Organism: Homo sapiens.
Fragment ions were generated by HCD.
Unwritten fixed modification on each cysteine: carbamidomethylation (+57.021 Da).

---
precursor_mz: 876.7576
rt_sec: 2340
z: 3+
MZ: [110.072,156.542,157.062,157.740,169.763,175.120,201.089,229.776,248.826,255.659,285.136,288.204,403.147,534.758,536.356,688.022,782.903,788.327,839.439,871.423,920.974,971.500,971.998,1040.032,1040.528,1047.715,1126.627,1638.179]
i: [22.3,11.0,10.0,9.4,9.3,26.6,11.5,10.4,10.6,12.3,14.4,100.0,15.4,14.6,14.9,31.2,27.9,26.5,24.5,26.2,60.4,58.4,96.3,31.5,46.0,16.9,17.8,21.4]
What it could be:
#1 SDAEFHTYLNHEGQLSRPEELR - fairly high
Mods: none
Formula: C113H170N34O39
Calculated mass: 2627.2364 Da
Precursor error: +5.5 ppm
Intensity explained: 72%
Bond coverage: 8 of 21
Protein match: TBC1 domain family member 25 (TBC1D25, Q3MII6)
Neutral mass: 2627.251 Da
Residues whose order the peaks leave open: S1-E4, N10-E20
Fragment assignments: y2 = 288.204, y16²⁺+i = 971.998, y15²⁺ = 920.974, y16²⁺ = 971.500, y17²⁺+i = 1040.528, y17²⁺ = 1040.032, y13²⁺ = 782.903, y1 = 175.120, b7 = 788.327, y14²⁺ = 839.439, imm(H) = 110.072, b4 = 403.147, internal FH = 285.136, internal AE = 201.089